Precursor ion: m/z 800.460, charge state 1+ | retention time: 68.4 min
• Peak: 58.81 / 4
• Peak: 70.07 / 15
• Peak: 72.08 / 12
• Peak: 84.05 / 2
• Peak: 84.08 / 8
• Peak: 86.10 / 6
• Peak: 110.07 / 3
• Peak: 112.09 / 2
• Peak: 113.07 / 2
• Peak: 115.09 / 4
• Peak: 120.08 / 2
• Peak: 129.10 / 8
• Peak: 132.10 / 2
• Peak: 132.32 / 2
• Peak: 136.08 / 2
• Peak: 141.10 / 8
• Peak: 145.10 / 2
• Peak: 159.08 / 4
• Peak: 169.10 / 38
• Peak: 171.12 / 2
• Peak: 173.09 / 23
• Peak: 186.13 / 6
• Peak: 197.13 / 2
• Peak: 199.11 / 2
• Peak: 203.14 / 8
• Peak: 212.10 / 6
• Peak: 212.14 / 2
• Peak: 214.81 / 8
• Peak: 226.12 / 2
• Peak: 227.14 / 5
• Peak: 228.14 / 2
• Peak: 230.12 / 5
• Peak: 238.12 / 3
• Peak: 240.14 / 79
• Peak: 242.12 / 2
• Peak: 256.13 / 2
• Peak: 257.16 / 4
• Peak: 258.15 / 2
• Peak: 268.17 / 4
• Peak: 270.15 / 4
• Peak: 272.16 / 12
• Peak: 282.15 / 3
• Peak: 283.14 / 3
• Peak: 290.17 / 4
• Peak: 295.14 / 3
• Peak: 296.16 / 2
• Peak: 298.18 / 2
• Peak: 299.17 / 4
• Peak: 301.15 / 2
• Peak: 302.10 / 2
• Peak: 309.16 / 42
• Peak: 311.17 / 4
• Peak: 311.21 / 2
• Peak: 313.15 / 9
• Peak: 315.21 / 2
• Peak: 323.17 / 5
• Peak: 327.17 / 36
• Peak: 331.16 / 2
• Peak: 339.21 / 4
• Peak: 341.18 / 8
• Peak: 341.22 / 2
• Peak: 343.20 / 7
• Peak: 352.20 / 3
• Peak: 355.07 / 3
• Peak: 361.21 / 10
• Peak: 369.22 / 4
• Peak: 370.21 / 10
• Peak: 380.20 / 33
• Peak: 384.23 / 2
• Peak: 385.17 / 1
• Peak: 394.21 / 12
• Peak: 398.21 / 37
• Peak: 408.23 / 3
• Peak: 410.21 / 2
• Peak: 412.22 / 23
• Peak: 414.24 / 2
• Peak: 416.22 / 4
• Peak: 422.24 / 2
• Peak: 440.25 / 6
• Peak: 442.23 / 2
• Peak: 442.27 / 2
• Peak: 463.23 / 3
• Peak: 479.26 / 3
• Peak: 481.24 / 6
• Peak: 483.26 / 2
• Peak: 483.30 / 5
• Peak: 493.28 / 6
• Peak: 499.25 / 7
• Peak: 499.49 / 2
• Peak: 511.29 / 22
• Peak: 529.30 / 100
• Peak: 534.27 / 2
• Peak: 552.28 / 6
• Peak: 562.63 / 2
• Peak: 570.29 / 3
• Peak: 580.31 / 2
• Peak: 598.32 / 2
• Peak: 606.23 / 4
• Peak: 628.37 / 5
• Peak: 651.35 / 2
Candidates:
1) TAVPAASAL - 0.98
Modified residues: none | Formula: C35H61N9O12 | Monoisotopic mass: 799.4440 Da | Matched intensity: 55% | Bonds covered: 7 of 8 | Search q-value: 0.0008 | Taxon: Homo sapiens | Residues whose order the peaks leave open: T1-A2
Peaks accounted for: 132.10 [y1 +L], 203.14 [y2 +A], 290.17 [y3 +S], 361.21 [y4 +A], 529.30 [y6 +PA], 628.37 [y7 +V], 173.09 [b2 +TA], 272.16 [b3 +V], 369.22 [b4 +P], 440.25 [b5 +A], 511.29 [b6 +A], 598.32 [b7 +S], 343.20 [y4-H2O], 414.24 [y5-H2O], 422.24 [b5-H2O], 493.28 [b6-H2O], 580.31 [b7-H2O], 651.35 [b8-H2O], 145.10 [a2], 341.22 [a4], 483.30 [a6], 212.10 [internal AAS-H2O], 230.12 [internal AAS], 240.14 [internal PAA], 268.17 [internal AVP], 301.15 [internal AASA], 327.17 [internal PAAS], 339.21 [internal AVPA], 398.21 [internal PAASA], 70.07 [imm(P)], 72.08 [imm(V)], 86.10 [imm(L/I)]

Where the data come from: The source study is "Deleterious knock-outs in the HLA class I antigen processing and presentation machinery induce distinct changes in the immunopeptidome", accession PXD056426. Sample source (organism): Homo sapiens. Recorded for this sample: strain: HAP1; material: cultured cells; extract: HLA class I immunopeptides (W6/32 immunoprecipitation). The experiment did not involve protease digestion of the sample. Precursors were fragmented using HCD; instrument: Q Exactive HF.